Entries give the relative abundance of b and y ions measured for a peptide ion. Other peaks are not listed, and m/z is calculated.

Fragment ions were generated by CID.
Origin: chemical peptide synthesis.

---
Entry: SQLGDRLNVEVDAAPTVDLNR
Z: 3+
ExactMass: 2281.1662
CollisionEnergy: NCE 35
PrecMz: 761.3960
peakList:
  402.246: 1  # y3
  407.725: 13  # y7(2+)
  443.243: 2  # y8(2+)
  517.273: 5  # y4
  556.788: 3  # b10(2+)
  585.809: 2  # y11(2+)
  606.323: 8  # b11(2+)
  616.341: 4  # y5
  650.331: 5  # y12(2+)
  663.836: 9  # b12(2+)
  699.355: 26  # b13(2+)
  717.389: 7  # y6
  734.873: 100  # b14(2+)
  783.400: 1  # b15(2+)
  813.428: 2  # y15(2+)
  814.442: 92  # y7
  833.923: 1  # b16(2+)
  883.458: 4  # b17(2+)
  884.458: 2  # b8
  885.479: 16  # y8
  940.971: 2  # b18(2+)
  956.516: 5  # y9
  977.503: 8  # y18(2+)
  983.527: 3  # b9
  997.513: 2  # b19(2+)
  1034.045: 4  # y19(2+)
  1054.535: 2  # b20(2+)
  1071.543: 7  # y10
  1098.074: 2  # y20(2+)
  1112.569: 2  # b10
  1170.611: 2  # y11
  1397.702: 1  # b13
  1468.739: 7  # b14

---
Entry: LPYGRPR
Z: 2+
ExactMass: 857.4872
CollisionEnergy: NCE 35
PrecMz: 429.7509
peakList:
  175.119: 2  # y1
  211.144: 4  # b2
  243.151: 4  # y4(2+)
  272.172: 7  # y2
  324.682: 15  # y5(2+)
  373.209: 100  # y6(2+)
  374.207: 26  # b3
  485.294: 10  # y4
  587.330: 5  # b5
  648.358: 11  # y5
  684.383: 2  # b6
  745.410: 4  # y6

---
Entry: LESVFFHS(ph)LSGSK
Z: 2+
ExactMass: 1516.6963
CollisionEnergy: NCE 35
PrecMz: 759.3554
peakList:
  234.145: 2  # y2
  243.134: 15  # b2
  291.166: 12  # y3
  329.644: 1  # y6(2+)
  330.166: 13  # b3
  378.198: 18  # y4
  398.173: 10  # y7(2+)
  429.234: 13  # b4
  491.282: 18  # y5
  514.218: 5  # b8(2+)
  545.242: 25  # y9(2+)
  570.760: 21  # b9(2+)
  576.303: 14  # b5
  594.776: 18  # y10(2+)
  614.276: 6  # b10(2+)
  638.292: 100  # y11(2+)
  642.787: 12  # b11(2+)
  658.281: 45  # y6
  686.303: 19  # b12(2+)
  702.813: 11  # y12(2+)
  723.371: 38  # b6
  795.340: 24  # y7
  860.430: 29  # b7
  942.408: 38  # y8
  1027.428: 8  # b8
  1089.476: 56  # y9
  1140.513: 4  # b9
  1188.545: 6  # y10
  1227.545: 5  # b10
  1275.577: 14  # y11
  1284.566: 2  # b11
  1371.598: 21  # b12

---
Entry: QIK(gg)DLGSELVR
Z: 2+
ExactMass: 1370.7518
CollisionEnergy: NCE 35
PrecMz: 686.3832
peakList:
  242.150: 4  # b2
  274.187: 12  # y2
  330.687: 2  # y6(2+)
  356.703: 3  # b5(2+)
  385.214: 3  # b6(2+)
  387.271: 18  # y3
  444.743: 4  # y8(2+)
  484.288: 12  # b3
  493.251: 2  # b8(2+)
  516.314: 14  # y4
  565.812: 65  # y9(2+)
  599.315: 6  # b4
  603.346: 23  # y5
  622.354: 10  # y10(2+)
  660.367: 100  # y6
  712.399: 4  # b5
  769.420: 3  # b6
  773.452: 43  # y7
  856.452: 2  # b7
  888.479: 70  # y8
  985.495: 3  # b8
  1098.579: 3  # b9
  1130.616: 15  # y9
  1197.647: 7  # b10
  1243.700: 4  # y10

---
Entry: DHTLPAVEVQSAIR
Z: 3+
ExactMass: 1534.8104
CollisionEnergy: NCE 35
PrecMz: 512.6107
peakList:
  175.119: 9  # y1
  253.093: 2  # b2
  288.203: 28  # y2
  337.203: 23  # y6(2+)
  354.141: 4  # b3
  359.240: 29  # y3
  367.695: 28  # b7(2+)
  401.725: 13  # y7(2+)
  432.217: 46  # b8(2+)
  446.272: 64  # y4
  451.259: 6  # y8(2+)
  467.225: 11  # b4
  481.751: 100  # b9(2+)
  486.777: 1  # y9(2+)
  535.304: 2  # y10(2+)
  545.780: 18  # b10(2+)
  574.331: 93  # y5
  589.296: 50  # b11(2+)
  624.815: 14  # b12(2+)
  635.315: 21  # b6
  673.399: 26  # y6
  681.357: 23  # b13(2+)
  734.383: 26  # b7
  802.442: 15  # y7
  863.426: 63  # b8
  962.494: 6  # b9

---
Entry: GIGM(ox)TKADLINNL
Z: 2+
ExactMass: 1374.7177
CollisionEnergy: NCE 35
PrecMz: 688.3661
peakList:
  228.134: 4  # b3
  246.145: 8  # y2
  360.188: 30  # y3
  375.170: 3  # b4
  452.234: 3  # b9(2+)
  473.272: 12  # y4
  476.217: 5  # b5
  501.285: 3  # y9(2+)
  508.776: 10  # b10(2+)
  565.797: 14  # b11(2+)
  574.803: 21  # y10(2+)
  586.356: 13  # y5
  603.313: 16  # y11(2+)
  604.312: 10  # b6
  622.819: 100  # b12(2+)
  659.855: 39  # y12(2+)
  675.349: 9  # b7
  701.383: 3  # y6
  772.420: 5  # y7
  790.376: 13  # b8
  900.515: 6  # y8
  903.460: 27  # b9
  1001.563: 6  # y9
  1016.544: 99  # b10
  1130.587: 21  # b11
  1148.598: 8  # y10
  1205.620: 3  # y11

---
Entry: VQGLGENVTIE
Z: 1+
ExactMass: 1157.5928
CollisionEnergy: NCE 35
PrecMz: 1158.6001
peakList:
  584.304: 3  # b6
  698.347: 7  # b7
  761.368: 3  # y7
  797.415: 41  # b8
  874.452: 2  # y8
  898.463: 23  # b9
  931.473: 26  # y9
  1011.547: 100  # b10
  1059.532: 2  # y10

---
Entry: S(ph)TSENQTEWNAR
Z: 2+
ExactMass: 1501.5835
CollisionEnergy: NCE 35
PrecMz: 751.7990
peakList:
  246.156: 10  # y2
  269.053: 4  # b2
  356.085: 3  # b3
  360.199: 29  # y3
  388.688: 4  # y6(2+)
  485.128: 33  # b4
  509.739: 4  # y8(2+)
  546.278: 100  # y4
  574.260: 5  # y9(2+)
  599.171: 5  # b5
  617.776: 33  # y10(2+)
  668.300: 5  # y11(2+)
  675.321: 32  # y5
  727.229: 23  # b6
  776.369: 46  # y6
  828.277: 3  # b7
  904.427: 20  # y7
  957.320: 9  # b8
  1018.470: 39  # y8
  1143.399: 4  # b9
  1147.513: 11  # y9
  1234.545: 3  # y10
  1257.442: 6  # b10
  1328.479: 4  # b11